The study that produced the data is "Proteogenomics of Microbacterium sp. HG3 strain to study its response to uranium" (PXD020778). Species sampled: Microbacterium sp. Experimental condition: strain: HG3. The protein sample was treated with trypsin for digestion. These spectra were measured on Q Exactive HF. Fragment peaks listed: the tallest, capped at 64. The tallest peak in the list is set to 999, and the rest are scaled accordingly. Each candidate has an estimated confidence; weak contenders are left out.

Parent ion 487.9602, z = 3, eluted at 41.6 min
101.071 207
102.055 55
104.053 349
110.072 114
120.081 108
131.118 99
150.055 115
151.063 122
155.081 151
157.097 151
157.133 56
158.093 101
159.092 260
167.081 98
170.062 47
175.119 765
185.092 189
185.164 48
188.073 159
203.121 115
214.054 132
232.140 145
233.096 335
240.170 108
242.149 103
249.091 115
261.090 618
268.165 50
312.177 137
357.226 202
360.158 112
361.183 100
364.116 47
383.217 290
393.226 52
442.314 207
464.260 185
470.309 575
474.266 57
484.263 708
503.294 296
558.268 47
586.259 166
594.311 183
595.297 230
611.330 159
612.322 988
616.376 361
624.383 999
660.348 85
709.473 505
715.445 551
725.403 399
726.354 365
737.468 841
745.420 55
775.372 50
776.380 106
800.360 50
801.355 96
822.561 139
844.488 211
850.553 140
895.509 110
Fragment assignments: 175.119 is y1; 312.177 is y2; 383.217 is y3; 484.263 is y4; 612.322 is y5; 725.403 is y6; 895.509 is y8; 357.226 is b3; 470.309 is b4; 624.383 is b6; 737.468 is b7; 850.553 is b8; 158.093 is y1-NH3; 594.311 is y5-H2O; 595.297 is y5-NH3; 442.314 is a4; 709.473 is a7; 822.561 is a8; 155.081 is internal PG; 242.149 is internal LQ; 268.165 is internal IPG; 101.071 is Imm-Q; 110.072 is Imm-H
Candidate peptides:
* RSLIPGLLQTAHR (firm, 99%)
Formula: C64H112N22O17 | Calculated monoisotopic mass: 1460.8576 Da | Share of listed intensity explained: 55% | Bonds covered: 10 of 12 | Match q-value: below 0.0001 | Measured neutral mass: 1460.859 Da | Residues whose order the peaks leave open: R1-L3
Likely interfering peptide: RGENEVDWIEGR, 3+, precursor 487.24. Ions: 232.140 is y2; 361.183 is y3; 474.266 is y4; 586.259 is b5; 660.348 is y5; 775.372 is y6